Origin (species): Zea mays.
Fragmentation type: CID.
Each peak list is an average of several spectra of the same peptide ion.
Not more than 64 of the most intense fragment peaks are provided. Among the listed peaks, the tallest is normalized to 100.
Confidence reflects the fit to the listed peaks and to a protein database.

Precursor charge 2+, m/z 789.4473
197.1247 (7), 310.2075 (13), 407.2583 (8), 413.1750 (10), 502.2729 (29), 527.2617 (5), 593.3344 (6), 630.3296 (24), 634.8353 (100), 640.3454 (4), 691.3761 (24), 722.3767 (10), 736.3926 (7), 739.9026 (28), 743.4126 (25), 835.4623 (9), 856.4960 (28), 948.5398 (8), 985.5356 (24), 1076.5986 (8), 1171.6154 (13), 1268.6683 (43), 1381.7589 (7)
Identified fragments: 634.84 y10^2+, 1268.67 y10, 502.27 y4, 739.90 y12^2+, 856.50 y7, 743.41 y6, 630.33 y5, 985.54 y8, 691.38 y11^2+, 1171.62 y9, 310.21 b3, 722.38 b6, 413.18 PWE internal, 835.46 b7, 407.26 b4, 1076.60 b9, 948.54 b8, 197.12 b2, 736.39 PLPWEL internal, 593.33 b5
Best match: VPLPWELLQPVMR
Estimated confidence: 99%
Other candidates: -
Theoretical neutral mass: 1576.8800 Da
Explained intensity: 96%
Order not fixed by the main ion series: P10-R13